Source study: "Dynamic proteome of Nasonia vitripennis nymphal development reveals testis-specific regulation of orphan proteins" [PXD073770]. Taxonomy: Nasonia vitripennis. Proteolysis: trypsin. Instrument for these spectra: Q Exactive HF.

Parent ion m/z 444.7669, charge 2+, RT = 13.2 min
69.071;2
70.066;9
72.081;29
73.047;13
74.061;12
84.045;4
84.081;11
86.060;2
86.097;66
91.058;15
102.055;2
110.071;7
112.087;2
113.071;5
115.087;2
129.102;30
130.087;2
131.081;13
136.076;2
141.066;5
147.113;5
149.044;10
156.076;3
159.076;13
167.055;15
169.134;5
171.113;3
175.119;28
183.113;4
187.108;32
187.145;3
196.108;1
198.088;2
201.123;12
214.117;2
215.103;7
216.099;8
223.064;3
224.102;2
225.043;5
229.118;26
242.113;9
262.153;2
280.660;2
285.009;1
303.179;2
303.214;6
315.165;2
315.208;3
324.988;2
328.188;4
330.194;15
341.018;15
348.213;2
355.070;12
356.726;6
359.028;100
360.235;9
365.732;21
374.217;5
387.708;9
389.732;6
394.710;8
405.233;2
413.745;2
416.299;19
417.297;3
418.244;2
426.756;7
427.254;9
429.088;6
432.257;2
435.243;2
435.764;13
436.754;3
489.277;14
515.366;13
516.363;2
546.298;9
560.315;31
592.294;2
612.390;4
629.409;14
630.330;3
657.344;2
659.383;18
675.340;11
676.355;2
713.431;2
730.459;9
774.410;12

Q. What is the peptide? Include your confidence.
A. GTTNVLKR
Reliability: 0.99

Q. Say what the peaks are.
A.
72.08 imm(V)
74.06 imm(T)
84.08 imm(K-NH3)
86.10 imm(L/I)
112.09 imm(R-NH3)
131.08 a2
141.07 b2-H2O
159.08 b2
175.12 y1
242.11 b3-H2O
303.21 y2
315.17 internal TNV
315.21 y5 2+
356.73 y6-H2O 2+
365.73 y6 2+
416.30 y3
435.76 p-H2O 2+
515.37 y4
629.41 y5
713.43 y6-NH3
730.46 y6
Probable co-eluting peptide: IDVAEGKR (2+), giving b2 229.12, b3 328.19, y3 360.24, y4 489.28, y5 560.32, y6 659.38, y7 774.41